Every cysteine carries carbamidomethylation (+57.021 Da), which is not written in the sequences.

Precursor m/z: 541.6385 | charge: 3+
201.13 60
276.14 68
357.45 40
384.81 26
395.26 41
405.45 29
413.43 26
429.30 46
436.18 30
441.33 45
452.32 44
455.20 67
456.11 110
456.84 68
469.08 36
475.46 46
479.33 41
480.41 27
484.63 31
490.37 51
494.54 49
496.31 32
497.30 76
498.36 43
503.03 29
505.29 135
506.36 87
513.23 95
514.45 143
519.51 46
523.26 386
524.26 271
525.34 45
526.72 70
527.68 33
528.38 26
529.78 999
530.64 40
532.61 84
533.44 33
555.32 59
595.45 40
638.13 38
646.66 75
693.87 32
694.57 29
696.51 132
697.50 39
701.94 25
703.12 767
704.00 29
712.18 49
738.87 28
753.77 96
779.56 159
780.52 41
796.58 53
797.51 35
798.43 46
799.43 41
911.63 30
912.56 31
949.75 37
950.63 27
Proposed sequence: VTIDNIGTLTTYIAK
Confidence in the match: 99%
Calculated monoisotopic mass: 1621.8927 Da | Bonds covered: 6 of 14 | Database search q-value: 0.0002 | From protein: Uncharacterized protein SAV0968 (SAV0968, Q99VC2) | Organism: Staphylococcus aureus | Precursor neutral mass: 1621.894 Da
Annotated peaks:
| m/z | ion |
|---|---|
| 703.12 | y13-18^2+ or b13^2+ |
| 696.51 | y6 |
| 456.11 | y8^2+ |
| 753.77 | y14-18^2+ |
| 712.18 | y13^2+ |
| 429.30 | b4 |
| 595.45 | y5 |
| 697.50 | y6 M+1 |
| 405.45 | y7^2+ |

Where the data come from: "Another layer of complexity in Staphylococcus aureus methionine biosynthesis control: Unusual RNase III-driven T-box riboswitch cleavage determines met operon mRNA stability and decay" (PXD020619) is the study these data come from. The sample originates from Staphylococcus aureus subsp. aureus str. Newman. The protein sample was treated with trypsin for digestion. Ions fragmented via CID. Fragments were measured at unit resolution, so match them within 0.5 m/z.